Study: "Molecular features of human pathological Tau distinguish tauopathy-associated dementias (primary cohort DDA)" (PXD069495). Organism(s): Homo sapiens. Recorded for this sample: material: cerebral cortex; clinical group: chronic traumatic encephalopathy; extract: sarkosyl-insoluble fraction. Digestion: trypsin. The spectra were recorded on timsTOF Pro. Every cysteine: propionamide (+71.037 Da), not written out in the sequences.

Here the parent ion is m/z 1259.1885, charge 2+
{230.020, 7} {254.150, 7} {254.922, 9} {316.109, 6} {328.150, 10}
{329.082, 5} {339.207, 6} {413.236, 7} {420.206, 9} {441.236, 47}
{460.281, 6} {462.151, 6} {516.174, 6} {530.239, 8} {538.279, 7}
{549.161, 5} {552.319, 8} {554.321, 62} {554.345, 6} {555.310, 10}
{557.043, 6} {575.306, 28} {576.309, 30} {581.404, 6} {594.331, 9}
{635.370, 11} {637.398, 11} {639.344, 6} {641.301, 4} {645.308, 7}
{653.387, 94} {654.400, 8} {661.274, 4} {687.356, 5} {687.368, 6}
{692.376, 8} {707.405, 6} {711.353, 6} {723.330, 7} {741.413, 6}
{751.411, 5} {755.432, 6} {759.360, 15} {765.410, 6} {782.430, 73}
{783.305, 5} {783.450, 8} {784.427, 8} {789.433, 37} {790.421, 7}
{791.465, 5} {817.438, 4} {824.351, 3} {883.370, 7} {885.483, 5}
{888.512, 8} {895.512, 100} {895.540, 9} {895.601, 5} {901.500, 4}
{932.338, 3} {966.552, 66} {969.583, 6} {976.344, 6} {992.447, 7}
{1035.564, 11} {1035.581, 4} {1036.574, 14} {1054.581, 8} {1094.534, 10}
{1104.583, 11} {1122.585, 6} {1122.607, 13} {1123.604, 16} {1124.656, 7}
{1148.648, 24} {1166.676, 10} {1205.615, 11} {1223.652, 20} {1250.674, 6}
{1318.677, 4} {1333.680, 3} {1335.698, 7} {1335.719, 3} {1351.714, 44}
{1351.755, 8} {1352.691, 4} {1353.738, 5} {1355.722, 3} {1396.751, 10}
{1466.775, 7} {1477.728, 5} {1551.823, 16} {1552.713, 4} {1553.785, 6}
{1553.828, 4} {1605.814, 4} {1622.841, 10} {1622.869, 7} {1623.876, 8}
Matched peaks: 895.512 is b8; 653.387 is b6; 782.430 is b7; 966.552 is b9; 554.321 is b5; 441.236 is b4; 1351.714 is y12; 789.433 is y7; 575.306 is y5; 1148.648 is b11-18; 1223.652 is y11; 1123.604 is y10 iso1; 1551.823 is y14; 1036.574 is y9 iso1; 1122.607 is y10; 1104.583 is y10-18; 1035.564 is y9; 635.370 is b6-18; 1166.676 is b11; 328.150 is b3; 888.512 is y8; 1623.876 is y15 iso1; 1622.869 is y15; 460.281 is y4; 1250.674 is p-17^2; 1605.814 is y15-17; 1333.680 is y12-18
Proposed peptides:
#1 [Formyl]-AVELLVELASLQTSFVTLDEAIK (confidence 0.90)
Modified residues: formylation on the N-terminus; Calculated mass: 2516.3625 Da; Precursor error: -0.0 ppm; Share of listed intensity explained: 60%; Bond coverage: 15 of 22; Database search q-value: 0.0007; Measured neutral mass: 2516.362 Da; Order not shown by the fragments: A1-E3, S10-L11, T17-L18, E20-K23